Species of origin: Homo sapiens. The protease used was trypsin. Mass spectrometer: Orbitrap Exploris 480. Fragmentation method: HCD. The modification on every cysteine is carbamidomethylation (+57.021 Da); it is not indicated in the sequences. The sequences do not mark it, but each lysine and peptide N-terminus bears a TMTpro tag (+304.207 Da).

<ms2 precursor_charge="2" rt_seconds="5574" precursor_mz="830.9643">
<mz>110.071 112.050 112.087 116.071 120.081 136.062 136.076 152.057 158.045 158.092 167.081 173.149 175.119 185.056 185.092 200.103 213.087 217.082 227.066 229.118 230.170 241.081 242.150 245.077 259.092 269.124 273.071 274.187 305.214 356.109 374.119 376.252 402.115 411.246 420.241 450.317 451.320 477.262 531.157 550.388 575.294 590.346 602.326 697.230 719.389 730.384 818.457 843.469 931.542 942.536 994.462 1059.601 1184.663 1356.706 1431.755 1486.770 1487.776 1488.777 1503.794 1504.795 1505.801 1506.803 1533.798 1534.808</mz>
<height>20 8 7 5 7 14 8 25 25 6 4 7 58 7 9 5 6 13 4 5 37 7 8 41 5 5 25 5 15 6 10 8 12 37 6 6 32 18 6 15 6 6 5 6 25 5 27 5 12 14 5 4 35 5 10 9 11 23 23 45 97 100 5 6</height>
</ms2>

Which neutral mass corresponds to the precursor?
Using (m/z − 1.00728) × 2, the mass is 1659.914 Da.

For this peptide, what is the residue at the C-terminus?
Arginine (R)

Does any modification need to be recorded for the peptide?
No reportable modification.

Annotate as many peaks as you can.
y1 175.12
y10 1184.66
b5 818.46
b4 719.39
b2 477.26
cleaved tag 305.21
y8 942.54
b6 931.54
immonium R-NH3 112.09
y1-NH3 158.09
b3 590.35
y5 602.33
y7 843.47
y6 730.38
b7 1059.60

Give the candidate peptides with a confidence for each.
GDLEVLQAQVER (confidence 99%)

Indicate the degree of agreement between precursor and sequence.
Calculation gives m/z 830.9631, hence an error of +1.4 ppm.

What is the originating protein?
Transient receptor potential cation channel subfamily M member 4 (TRPM4, Q8TD43), residues 342 to 353.